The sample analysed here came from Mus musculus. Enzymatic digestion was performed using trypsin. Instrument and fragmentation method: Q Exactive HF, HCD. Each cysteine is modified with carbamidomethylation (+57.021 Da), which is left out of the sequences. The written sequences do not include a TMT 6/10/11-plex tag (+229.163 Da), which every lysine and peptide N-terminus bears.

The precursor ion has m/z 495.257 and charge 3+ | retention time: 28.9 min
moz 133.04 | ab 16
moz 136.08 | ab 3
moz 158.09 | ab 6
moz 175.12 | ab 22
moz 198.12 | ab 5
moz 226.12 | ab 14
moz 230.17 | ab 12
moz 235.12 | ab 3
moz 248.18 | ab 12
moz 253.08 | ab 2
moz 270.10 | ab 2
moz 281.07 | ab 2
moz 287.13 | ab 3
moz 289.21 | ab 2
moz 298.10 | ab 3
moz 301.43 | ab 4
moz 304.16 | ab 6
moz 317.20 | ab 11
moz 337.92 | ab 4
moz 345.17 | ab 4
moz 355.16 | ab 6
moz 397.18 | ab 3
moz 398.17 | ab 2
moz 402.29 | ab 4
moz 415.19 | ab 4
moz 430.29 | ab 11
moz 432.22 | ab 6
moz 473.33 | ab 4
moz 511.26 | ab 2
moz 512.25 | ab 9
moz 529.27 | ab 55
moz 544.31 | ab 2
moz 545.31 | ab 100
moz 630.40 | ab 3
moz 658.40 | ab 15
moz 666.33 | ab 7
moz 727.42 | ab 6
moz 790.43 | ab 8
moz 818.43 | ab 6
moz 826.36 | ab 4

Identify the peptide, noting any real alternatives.
SLDICHPQER
Estimated confidence: secure, 99%

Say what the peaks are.
133.04  imm. C(cam)
158.09  y(1)-NH3
175.12  y(1)
198.12  int(PQ-CO)
226.12  int(PQ)
230.17  intact tag
235.12  int(HP)
270.10  int(CH-CO)
287.13  y(2)-NH3
289.21  a(1)
298.10  int(CH)
304.16  y(2)
317.20  b(1)
355.16  int(PQE)
402.29  a(2)
415.19  y(3)-NH3
430.29  b(2)
432.22  y(3)
511.26  y(4)-H2O
512.25  y(4)-NH3
529.27  y(4)
545.31  b(3)
630.40  a(4)
658.40  b(4)
666.33  y(5)
790.43  a(5)
818.43  b(5)
826.36  y(6)

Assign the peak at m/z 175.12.
The annotation at m/z 175.12 is y(1), which stands for the last residue (R), charge 1+.